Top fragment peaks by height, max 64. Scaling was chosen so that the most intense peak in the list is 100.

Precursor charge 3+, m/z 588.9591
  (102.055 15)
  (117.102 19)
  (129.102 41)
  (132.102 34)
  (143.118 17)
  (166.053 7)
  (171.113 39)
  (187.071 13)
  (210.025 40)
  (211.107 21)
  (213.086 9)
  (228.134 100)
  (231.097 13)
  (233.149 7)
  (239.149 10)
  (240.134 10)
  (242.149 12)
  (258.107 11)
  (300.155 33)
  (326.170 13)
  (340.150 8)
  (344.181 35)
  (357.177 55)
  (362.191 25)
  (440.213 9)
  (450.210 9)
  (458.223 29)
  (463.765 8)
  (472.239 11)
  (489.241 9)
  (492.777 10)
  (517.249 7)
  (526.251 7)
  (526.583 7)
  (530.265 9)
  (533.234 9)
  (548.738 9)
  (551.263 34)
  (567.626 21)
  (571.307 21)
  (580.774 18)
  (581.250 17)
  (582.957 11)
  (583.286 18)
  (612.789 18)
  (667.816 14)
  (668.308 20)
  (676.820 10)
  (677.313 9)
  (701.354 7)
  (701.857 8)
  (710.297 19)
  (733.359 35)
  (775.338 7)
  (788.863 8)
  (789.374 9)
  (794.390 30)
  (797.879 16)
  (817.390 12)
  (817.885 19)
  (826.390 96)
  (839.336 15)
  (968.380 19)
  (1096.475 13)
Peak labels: imm(E) = 102.06; a2 = 143.12; y1 = 166.05; b2 = 171.11; b3 = 300.16; y3 = 450.21; b8(2+) = 463.77; y11(3+) = 489.24; y8(2+) = 548.74; y13(3+) = 551.26; p-CH4SO(3+) = 567.63; y4 = 581.25; p-H2O(3+) = 582.96; p-NH3(3+) = 583.29; y9(2+) = 612.79; y10-H2O(2+) = 667.82; y10-NH3(2+) = 668.31; y10(2+) = 676.82; y5 = 710.30; y11(2+) = 733.36; y6-CH4SO = 775.34; y12-NH3(2+) = 789.37; y13-CH4SO(2+) = 794.39; y12(2+) = 797.88; y13-H2O(2+) = 817.39; y13-NH3(2+) = 817.89; y13(2+) = 826.39; y6 = 839.34; y7 = 968.38; y8 = 1096.48
Best candidate: LGELQKKEEEMRQM[Oxidation]
Conf.: 98%
Other possibilities: none close
Modifications: oxidation on M14
Calculated monoisotopic mass: 1763.8546 Da
Error: +0.5 ppm
Matched intensity: 48%
Cleavages seen: 12 of 13
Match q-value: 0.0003
Specificity: one end was not made by the enzyme
Order not fixed by the main ion series: R12-Q13

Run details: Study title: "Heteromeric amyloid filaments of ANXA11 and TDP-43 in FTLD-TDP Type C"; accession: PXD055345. Organism of origin: Homo sapiens. Conditions of this sample: material: prefrontal cortex, sarkosyl-insoluble filament extract; clinical group: FTLD-TDP type C; extract: sarkosyl-insoluble, chymotrypsin digest; fraction: 1. Enzyme used for proteolysis: chymotrypsin. Measured on Q Exactive Plus (HCD).